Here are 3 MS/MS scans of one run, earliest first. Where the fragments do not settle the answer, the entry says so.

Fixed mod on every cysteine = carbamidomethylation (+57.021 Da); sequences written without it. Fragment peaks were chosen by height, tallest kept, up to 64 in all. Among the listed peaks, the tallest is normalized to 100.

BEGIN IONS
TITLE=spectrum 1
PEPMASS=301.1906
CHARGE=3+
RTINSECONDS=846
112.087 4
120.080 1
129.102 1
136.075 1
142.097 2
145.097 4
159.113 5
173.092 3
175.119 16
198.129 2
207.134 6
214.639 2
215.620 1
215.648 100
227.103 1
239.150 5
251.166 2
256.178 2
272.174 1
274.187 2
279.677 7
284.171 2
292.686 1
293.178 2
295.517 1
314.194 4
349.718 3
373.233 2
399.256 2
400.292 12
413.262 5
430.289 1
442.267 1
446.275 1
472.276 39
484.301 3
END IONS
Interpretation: not identified

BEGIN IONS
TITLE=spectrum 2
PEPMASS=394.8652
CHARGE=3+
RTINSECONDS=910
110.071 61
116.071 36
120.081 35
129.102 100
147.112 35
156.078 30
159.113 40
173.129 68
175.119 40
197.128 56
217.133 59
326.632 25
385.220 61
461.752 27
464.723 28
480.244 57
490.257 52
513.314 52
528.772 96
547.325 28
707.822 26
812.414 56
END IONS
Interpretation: no peptide assigned

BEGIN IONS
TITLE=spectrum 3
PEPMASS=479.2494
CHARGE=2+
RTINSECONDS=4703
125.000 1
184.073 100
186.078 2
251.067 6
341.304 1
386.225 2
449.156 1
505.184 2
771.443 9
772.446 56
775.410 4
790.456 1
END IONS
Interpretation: none found

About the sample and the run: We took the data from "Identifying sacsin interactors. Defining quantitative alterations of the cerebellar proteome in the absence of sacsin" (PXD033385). Organisms in this study: Homo sapiens and Mus musculus. The sample: strain: C57BL/6; material: cerebellum; genotype: wild type; extract: whole tissue lysate (8 M urea); method: Orbitrap Exploris 480. The protein sample was treated with trypsin for digestion. Fragmentation | HCD.